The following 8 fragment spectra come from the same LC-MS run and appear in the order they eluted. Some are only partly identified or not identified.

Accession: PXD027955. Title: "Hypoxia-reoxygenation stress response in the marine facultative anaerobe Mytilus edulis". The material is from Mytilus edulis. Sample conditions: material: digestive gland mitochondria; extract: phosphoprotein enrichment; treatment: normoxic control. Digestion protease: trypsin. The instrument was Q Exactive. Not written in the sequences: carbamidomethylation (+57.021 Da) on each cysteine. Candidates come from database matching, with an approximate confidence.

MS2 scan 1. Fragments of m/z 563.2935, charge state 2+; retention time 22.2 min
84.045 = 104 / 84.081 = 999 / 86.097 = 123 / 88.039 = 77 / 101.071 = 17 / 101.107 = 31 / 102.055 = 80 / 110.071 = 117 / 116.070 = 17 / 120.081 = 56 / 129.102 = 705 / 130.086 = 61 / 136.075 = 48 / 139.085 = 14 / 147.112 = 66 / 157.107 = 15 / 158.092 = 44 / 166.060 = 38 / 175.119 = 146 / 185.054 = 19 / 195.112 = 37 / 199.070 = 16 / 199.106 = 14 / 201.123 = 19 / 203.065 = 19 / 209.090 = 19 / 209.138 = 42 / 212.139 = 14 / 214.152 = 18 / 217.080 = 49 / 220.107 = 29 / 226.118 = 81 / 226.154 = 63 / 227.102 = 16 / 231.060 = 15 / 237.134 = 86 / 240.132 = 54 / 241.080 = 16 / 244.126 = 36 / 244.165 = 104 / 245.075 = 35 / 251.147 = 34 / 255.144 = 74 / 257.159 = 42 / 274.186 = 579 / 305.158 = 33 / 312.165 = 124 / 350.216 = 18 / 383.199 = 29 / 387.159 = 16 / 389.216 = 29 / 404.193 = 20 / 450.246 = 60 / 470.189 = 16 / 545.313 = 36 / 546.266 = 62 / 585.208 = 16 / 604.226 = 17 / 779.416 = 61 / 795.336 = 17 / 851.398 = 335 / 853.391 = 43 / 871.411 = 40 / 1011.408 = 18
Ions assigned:
y1 +R	175.119
y2 +V	274.186
y3 +D	389.216
b2 +VH	237.134
b3 +I	350.216
b7	851.398
y1-H2O	157.107
y1-NH3	158.092
y2-NH3	257.159
a2	209.138
internal DRD	387.159
immonium L/I	86.097
immonium D	88.039
immonium H	110.071
Best match: VHIDRDDVR as its M+1 isotope
Conf.: 0.98

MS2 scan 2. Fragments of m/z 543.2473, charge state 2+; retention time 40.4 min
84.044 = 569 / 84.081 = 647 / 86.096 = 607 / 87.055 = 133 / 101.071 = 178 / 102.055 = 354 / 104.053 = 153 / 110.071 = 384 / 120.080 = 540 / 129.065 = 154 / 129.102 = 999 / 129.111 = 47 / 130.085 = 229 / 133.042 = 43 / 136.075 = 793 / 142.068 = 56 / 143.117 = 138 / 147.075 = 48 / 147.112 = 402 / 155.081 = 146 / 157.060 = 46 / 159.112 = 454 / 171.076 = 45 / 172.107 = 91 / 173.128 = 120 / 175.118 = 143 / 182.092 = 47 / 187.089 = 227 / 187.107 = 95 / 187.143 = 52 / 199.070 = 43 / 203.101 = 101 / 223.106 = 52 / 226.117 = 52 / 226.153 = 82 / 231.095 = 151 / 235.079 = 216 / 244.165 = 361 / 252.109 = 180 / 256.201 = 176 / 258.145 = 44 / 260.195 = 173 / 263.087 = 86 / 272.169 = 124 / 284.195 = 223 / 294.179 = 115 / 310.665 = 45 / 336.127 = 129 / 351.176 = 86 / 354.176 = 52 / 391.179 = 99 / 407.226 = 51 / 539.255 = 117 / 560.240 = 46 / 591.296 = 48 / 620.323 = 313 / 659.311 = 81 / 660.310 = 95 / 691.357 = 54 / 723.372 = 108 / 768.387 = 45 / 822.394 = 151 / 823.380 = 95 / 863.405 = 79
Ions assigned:
y1 +K	147.112
y3 +DE	391.179
y5 +SL	591.296
y1-H2O	129.102
y1-NH3	130.085
y2-H2O	258.145
b2-NH3	199.070
immonium E-H2O	84.044
immonium K-NH3	84.081
immonium L/I	86.096
immonium N	87.055
immonium E	102.055
immonium Y	136.075
Best match: TNDYSLDEK as its M+1 isotope
Conf.: 0.40
Next best: MMMTSGEAVK as its M+1 isotope (0.15); another sequence or form (0.45)
More than one sequence is compatible with the scan.

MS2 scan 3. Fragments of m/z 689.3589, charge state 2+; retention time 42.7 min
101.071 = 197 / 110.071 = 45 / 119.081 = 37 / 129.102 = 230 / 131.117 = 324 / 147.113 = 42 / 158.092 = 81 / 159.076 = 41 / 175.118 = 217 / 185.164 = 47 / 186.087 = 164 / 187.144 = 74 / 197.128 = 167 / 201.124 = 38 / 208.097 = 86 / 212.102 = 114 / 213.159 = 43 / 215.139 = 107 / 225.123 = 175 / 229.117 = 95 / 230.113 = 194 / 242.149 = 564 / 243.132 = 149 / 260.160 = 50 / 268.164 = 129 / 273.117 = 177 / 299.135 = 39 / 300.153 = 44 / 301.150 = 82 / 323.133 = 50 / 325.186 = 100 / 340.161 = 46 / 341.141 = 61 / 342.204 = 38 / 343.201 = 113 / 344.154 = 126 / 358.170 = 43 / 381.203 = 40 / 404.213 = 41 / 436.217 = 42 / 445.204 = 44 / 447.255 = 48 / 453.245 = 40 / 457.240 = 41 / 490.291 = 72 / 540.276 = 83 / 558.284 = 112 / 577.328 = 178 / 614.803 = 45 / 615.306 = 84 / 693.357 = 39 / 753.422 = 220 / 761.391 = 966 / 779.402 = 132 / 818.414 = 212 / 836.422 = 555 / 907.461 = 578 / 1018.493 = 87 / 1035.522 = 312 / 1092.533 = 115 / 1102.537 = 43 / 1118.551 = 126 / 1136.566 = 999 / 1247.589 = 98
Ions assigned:
y1 +R	175.118
y5	577.328
y6 +W[Oxidation]	779.402
y7 +G	836.422
y8 +A	907.461
y9 +Q	1035.522
y10 +T	1136.566
b2 +IQ	242.149
b3 +T	343.201
y1-NH3	158.092
y6-H2O	761.391
y6-H2O^2	381.203
y7-H2O	818.414
y9-NH3	1018.493
y10-H2O	1118.551
y11-NH3	1247.589
b2-NH3	225.123
b3-H2O	325.186
b4-H2O	453.245
internal TL-CO	187.144
internal TL-H2O	197.128
internal QT-H2O	212.102
internal TL	215.139
internal QT	230.113
internal TQA	301.150
internal QTQ-H2O	340.161
internal QTQ	358.170
immonium Q	101.071
Best match: IQTQAGW[Oxidation]STTLR
Conf.: 0.75
Next best: another sequence or form (0.25)

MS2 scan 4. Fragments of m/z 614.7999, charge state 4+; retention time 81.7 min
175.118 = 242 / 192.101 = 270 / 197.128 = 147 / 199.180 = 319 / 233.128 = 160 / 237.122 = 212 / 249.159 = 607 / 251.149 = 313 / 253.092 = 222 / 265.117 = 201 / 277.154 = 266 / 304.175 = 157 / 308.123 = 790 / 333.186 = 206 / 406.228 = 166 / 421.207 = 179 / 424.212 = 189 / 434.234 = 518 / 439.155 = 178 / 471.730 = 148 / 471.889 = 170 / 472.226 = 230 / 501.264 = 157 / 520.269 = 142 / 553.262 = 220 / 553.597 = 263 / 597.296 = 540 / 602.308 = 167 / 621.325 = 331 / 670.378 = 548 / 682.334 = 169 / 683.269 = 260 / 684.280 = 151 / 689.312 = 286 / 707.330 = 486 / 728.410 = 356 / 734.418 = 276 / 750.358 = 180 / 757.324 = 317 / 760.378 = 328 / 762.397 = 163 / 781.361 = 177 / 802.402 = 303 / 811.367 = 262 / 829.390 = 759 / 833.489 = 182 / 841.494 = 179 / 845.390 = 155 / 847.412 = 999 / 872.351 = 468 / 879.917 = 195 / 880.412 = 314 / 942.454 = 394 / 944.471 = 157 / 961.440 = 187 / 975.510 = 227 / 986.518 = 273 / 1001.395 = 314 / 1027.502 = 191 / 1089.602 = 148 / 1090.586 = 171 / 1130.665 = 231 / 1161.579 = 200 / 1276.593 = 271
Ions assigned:
y4	406.228
y5 +N	520.269
y6 +T	621.325
y7 +E	750.358
y8 +P	847.412
y8^2	424.212
y9 +K	975.510
y11 +AD	1161.579
y12 +D	1276.593
y13^2 +H	707.330
y13^3	471.889
y15^2 +PF	829.390
y15^3	553.262
y16^2 +T	879.917
y17^2 +Y	961.440
b3 +SGY	308.123
b4 +L	421.207
internal HDAD	439.155
y13^3 M+1	472.226
y15^3 M+1	553.597
y16^2 M+1	880.412
Best match: SGYLIYTPFHDADKPETNTGTK as its M+1 isotope
Conf.: 0.99

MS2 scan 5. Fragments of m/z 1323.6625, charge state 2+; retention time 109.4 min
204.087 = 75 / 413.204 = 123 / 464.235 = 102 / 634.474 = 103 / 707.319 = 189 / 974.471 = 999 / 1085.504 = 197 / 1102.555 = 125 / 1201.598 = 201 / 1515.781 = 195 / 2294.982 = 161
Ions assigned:
y4	464.235
y6 +NE	707.319
y9 +PAV	974.471
y10 +Q	1102.555
y11 +V	1201.598
y14 +SNI	1515.781
y10-NH3	1085.504
b4-H2O	413.204
Best match: ETSIVEETQISNIVQPAVNETSEK as its M+1 isotope
Conf.: 0.90

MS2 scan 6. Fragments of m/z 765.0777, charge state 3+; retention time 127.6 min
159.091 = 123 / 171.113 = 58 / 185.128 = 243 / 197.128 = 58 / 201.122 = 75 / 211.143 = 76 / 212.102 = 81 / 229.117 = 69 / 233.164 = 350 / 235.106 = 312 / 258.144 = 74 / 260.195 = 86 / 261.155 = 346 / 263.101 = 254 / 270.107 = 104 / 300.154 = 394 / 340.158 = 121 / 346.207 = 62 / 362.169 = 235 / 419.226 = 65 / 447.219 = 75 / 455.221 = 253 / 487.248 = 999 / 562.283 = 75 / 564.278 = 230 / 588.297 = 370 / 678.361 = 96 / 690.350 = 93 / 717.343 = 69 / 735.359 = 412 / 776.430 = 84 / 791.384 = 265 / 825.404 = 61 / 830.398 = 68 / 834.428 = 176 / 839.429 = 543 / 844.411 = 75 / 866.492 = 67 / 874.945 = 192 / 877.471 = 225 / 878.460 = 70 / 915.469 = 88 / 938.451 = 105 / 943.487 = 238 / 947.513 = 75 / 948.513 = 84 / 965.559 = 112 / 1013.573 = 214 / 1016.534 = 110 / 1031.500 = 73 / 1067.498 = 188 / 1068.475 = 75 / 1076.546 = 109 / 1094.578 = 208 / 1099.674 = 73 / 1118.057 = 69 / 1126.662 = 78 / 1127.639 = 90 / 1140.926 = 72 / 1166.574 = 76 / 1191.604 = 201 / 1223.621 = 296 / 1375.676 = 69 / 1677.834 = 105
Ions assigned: no ion series assigned
Best match: unidentified

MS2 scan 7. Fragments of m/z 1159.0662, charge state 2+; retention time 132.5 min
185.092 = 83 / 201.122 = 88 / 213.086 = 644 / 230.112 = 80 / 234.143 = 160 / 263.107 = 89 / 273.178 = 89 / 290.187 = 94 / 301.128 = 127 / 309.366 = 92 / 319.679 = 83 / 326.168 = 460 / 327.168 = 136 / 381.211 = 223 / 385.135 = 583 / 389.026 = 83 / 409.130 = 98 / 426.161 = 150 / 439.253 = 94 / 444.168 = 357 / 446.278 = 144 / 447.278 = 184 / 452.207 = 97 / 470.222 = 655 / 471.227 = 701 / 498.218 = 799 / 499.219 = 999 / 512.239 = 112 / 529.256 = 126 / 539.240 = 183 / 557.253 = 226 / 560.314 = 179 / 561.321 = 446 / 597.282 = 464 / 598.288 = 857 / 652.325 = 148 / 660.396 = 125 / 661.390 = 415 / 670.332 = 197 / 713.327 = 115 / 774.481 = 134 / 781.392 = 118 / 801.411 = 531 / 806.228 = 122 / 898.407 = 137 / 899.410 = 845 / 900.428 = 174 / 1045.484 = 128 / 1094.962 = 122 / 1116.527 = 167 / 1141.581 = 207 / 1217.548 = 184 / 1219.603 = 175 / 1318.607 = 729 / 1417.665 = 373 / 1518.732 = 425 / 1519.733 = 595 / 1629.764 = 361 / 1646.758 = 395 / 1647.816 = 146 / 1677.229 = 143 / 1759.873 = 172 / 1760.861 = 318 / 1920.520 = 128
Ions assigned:
y2 +SK	234.143
y3 +F	381.211
y7	801.411
y9 +ED	1045.484
y10 +A	1116.527
y11 +T	1217.548
y12 +T	1318.607
y13 +V	1417.665
y14 +T	1518.732
y15 +Q	1646.758
y16 +L	1759.873
b5	444.168
b6 +I	557.253
b7 +L	670.332
y8-H2O	898.407
y8-NH3	899.410
y15-NH3	1629.764
b5-H2O	426.161
b6-H2O	539.240
b7-H2O	652.325
a6	529.256
internal PDI	326.168
internal PDIL	439.253
y14 M+1	1519.733
Best match: SGSPDILQTVTTAEDGSYIFSK as its M+1 isotope
Conf.: 0.99

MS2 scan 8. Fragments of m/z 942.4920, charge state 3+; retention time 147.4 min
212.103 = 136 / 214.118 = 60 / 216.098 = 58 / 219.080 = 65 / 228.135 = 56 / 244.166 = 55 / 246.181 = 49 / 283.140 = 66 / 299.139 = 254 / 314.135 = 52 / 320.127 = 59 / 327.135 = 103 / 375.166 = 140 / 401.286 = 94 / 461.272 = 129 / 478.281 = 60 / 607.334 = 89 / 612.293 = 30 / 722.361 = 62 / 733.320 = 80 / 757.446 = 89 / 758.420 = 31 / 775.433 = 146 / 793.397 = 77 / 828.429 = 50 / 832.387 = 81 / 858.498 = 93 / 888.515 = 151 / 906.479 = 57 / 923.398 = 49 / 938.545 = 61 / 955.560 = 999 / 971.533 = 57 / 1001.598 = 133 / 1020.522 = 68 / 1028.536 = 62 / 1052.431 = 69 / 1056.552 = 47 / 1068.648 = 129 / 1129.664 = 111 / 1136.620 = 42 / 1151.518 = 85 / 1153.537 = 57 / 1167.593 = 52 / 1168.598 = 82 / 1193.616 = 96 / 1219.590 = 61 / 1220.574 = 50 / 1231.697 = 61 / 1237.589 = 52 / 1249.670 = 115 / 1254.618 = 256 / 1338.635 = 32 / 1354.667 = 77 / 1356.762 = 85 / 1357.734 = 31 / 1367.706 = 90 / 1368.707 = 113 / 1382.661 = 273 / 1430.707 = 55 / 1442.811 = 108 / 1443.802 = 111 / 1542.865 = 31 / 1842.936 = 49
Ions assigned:
y3 +ILR	401.286
y6 +LQD	757.446
y7 +T	858.498
y8 +P	955.560
y8^2	478.281
y9 +L	1068.648
y10 +Y	1231.697
y12 +PN	1442.811
y21^2	1249.670
b2 +YY	327.135
b9	1153.537
b10 +T	1254.618
b11 +Q	1382.661
y8-NH3	938.545
b10-NH3	1237.589
a2	299.139
a11	1354.667
internal PN	212.103
internal PNY	375.166
Best match: YYLDDVDRLTQPNYLPTLQDILR as its M+1 isotope
Conf.: 0.80
Next best: YYLDDVDRLTQPN[Deamidated]YLPTLQDILR (0.10)
Deamidation and a 13C precursor both add about 1 Da.